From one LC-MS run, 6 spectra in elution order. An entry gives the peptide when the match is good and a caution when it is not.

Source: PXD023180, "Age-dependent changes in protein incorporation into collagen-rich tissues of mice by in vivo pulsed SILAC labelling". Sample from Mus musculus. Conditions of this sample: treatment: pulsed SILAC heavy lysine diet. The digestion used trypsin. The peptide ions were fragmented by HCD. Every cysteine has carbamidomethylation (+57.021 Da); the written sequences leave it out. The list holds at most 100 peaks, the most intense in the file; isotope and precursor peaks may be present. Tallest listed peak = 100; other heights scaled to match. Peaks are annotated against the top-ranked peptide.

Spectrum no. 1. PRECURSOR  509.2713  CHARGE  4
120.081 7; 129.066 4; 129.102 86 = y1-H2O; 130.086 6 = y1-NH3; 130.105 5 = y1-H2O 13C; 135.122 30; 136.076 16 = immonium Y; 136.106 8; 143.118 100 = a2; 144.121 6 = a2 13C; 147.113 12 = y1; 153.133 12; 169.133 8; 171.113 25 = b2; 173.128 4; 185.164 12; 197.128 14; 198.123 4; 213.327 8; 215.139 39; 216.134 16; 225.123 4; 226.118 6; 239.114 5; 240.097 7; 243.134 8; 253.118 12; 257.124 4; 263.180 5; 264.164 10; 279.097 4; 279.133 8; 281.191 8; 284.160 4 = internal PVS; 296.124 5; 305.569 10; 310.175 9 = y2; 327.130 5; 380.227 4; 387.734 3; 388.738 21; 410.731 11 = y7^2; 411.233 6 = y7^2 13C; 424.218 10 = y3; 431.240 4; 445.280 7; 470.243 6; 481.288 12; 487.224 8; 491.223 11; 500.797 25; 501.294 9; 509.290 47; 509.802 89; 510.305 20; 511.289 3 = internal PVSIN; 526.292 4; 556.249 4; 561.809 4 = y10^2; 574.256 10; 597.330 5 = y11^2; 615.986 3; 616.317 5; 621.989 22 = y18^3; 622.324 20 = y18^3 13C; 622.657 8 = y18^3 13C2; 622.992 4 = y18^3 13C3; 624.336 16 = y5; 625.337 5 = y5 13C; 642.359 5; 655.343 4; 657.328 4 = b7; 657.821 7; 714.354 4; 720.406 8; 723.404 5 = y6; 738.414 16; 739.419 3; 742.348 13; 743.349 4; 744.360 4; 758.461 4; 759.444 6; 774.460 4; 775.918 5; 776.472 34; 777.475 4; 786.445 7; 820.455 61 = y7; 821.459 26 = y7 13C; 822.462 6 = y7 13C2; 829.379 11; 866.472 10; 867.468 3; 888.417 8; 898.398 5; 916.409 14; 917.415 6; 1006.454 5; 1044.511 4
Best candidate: AVTGRGDSPASSKPVSINYK
Certainty: 99%

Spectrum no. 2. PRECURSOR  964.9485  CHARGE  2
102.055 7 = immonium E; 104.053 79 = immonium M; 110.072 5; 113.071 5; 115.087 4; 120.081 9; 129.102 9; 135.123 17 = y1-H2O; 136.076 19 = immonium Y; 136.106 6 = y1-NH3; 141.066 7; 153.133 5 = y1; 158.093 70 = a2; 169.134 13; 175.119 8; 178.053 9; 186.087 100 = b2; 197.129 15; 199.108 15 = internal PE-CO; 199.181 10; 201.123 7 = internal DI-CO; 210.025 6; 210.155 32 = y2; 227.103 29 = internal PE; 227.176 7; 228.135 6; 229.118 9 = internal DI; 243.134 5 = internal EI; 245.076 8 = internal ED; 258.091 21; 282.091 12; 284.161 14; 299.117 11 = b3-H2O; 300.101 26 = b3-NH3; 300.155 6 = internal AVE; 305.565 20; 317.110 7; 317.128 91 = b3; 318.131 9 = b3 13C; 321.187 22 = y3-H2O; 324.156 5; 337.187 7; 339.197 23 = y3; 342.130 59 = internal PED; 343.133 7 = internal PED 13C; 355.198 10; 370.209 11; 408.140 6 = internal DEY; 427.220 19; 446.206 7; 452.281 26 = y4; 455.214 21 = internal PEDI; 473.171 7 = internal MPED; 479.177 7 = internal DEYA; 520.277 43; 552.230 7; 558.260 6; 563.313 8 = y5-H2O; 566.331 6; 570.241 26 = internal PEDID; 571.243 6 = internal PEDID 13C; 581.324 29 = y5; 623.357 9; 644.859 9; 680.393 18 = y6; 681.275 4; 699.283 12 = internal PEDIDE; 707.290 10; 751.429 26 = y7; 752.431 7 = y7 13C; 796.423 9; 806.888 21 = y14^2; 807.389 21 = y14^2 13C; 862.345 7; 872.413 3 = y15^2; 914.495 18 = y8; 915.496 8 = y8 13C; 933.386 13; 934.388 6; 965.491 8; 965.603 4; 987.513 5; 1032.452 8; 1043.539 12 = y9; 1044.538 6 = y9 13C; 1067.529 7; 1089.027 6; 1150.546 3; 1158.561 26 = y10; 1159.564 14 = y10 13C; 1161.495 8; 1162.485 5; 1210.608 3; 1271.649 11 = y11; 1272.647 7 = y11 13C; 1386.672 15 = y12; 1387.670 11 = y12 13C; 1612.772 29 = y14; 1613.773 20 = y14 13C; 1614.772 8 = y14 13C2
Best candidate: NAMPEDIDEYAVEIEGK(+6)
Certainty: 99%

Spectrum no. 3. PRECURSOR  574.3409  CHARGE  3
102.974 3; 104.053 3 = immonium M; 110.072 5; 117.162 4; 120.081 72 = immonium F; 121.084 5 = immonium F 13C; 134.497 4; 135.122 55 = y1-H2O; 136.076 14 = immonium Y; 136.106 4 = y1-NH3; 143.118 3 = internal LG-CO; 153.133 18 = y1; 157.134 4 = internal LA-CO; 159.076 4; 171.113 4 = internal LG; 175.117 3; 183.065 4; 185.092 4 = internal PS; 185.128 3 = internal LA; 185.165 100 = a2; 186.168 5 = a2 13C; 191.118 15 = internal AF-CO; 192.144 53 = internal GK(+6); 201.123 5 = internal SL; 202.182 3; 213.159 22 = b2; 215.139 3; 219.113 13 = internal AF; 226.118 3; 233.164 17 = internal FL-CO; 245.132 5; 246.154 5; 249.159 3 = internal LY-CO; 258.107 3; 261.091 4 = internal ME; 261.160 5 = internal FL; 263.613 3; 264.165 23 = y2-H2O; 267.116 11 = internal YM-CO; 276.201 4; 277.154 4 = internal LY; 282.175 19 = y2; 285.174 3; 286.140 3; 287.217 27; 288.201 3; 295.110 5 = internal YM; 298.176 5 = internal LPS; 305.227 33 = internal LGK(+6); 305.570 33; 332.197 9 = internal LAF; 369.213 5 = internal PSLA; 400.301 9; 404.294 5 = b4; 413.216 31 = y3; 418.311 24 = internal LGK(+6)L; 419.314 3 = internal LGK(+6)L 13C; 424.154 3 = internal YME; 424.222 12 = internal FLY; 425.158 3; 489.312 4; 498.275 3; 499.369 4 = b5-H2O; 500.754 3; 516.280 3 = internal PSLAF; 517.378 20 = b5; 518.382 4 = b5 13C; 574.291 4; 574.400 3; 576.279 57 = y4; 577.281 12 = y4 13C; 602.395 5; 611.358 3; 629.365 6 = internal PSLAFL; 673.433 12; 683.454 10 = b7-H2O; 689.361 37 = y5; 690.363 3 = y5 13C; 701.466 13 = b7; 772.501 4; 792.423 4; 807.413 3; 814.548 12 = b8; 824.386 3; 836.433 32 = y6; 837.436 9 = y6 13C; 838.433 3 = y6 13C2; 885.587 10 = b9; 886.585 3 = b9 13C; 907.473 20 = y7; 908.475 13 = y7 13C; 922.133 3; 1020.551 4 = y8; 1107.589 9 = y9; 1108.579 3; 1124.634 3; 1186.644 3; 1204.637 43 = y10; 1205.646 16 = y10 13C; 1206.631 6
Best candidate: VLGK(+6)LPSLAFLYMEK(+6)
Certainty: 99%

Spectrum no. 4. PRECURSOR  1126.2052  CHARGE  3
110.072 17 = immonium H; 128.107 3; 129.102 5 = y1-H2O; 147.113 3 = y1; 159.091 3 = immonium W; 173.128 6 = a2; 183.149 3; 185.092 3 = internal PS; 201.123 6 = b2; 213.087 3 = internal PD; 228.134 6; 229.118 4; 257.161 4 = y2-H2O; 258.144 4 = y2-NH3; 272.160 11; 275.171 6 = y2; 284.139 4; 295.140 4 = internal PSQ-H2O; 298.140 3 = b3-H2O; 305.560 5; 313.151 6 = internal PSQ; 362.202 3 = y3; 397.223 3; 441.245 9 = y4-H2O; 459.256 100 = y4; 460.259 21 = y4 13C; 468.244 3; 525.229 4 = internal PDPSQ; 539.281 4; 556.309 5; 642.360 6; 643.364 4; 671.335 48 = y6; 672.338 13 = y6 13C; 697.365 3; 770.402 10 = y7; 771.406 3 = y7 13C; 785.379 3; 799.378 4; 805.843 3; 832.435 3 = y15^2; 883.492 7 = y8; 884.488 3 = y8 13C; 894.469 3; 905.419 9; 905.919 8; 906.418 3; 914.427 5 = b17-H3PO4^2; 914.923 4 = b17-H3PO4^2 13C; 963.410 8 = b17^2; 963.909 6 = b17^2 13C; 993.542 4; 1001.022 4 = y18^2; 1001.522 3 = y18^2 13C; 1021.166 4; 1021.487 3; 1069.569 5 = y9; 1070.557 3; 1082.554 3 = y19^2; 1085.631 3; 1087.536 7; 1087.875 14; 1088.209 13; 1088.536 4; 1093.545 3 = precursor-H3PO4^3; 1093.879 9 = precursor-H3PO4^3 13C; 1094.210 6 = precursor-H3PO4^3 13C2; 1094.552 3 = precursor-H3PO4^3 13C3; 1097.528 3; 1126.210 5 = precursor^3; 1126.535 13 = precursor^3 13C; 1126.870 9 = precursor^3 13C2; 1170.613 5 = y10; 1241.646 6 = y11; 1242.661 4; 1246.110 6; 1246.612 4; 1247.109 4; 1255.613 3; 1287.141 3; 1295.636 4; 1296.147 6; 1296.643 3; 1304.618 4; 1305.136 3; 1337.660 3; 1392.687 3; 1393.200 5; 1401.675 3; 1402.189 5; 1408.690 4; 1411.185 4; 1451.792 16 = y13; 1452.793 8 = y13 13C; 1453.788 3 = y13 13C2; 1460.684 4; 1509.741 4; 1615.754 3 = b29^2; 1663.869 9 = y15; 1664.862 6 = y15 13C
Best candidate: VTDSGS(ph)SEEKLYSLHPDPIATWLVPDPSQK
Certainty: 45%
Could also be: VTDSGSS(ph)EEKLYSLHPDPIATWLVPDPSQK (confidence 40%); VTDS(ph)GSSEEKLYSLHPDPIATWLVPDPSQK (confidence 5%)

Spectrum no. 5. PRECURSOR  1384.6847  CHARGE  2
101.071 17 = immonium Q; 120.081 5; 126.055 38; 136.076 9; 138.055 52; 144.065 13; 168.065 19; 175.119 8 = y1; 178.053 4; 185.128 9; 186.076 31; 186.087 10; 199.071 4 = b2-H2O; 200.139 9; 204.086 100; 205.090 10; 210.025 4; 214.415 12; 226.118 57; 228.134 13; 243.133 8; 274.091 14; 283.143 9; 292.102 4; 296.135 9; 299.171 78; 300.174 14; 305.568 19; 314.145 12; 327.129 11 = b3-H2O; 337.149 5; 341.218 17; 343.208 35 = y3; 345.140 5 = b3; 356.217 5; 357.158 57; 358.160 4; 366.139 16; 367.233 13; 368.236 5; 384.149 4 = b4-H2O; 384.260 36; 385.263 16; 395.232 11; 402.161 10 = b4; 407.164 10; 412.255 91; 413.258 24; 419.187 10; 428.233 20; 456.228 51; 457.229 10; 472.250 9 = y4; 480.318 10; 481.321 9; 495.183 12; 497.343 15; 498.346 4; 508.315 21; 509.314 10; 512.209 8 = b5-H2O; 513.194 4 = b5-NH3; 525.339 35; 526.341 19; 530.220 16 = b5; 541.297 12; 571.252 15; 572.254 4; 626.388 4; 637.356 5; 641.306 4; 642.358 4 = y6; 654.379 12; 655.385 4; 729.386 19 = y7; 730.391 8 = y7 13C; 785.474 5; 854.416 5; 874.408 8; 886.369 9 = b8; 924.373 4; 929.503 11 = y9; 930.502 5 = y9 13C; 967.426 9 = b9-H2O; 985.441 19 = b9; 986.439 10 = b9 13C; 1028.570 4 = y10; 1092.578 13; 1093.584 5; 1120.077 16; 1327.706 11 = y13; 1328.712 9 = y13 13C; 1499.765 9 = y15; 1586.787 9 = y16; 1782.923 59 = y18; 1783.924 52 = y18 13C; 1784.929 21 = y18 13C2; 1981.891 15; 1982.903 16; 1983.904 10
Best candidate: DTQGQPQMVPVSGDLGEVTVSGLEPAR via the M+1 peak
Certainty: 99%

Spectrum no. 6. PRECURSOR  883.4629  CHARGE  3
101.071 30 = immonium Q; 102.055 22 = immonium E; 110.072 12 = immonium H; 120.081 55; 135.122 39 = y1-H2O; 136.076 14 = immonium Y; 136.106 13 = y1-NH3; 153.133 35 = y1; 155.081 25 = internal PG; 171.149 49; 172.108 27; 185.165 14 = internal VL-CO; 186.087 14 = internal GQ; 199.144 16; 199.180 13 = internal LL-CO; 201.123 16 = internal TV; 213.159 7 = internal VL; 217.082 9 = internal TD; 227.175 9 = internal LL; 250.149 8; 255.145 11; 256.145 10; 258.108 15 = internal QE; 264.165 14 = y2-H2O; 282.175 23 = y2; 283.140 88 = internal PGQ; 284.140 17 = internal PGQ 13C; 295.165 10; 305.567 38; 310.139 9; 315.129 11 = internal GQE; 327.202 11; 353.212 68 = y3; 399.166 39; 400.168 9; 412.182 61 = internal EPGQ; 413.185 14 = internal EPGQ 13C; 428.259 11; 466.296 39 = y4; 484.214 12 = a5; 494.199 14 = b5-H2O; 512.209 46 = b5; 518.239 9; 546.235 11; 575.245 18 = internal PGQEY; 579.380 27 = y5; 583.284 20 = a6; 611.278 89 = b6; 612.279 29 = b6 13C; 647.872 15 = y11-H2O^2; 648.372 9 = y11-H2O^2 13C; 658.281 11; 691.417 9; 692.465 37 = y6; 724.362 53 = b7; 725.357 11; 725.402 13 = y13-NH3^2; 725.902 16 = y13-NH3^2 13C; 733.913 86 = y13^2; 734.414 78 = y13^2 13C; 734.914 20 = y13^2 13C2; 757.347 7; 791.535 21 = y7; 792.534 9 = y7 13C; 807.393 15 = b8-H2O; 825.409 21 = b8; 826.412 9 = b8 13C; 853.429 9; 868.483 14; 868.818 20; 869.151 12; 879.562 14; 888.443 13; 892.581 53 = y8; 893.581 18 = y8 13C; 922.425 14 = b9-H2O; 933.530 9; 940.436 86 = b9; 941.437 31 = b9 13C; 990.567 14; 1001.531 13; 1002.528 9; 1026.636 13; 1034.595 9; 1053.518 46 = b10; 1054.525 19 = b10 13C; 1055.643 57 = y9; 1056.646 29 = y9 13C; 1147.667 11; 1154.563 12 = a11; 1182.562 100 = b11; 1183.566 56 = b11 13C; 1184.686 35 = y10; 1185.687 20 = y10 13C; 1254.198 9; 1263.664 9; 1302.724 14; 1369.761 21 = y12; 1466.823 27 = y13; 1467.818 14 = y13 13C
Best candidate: DATSHVLTDLEPGQEYTVLLIAEK(+6)
Certainty: 99%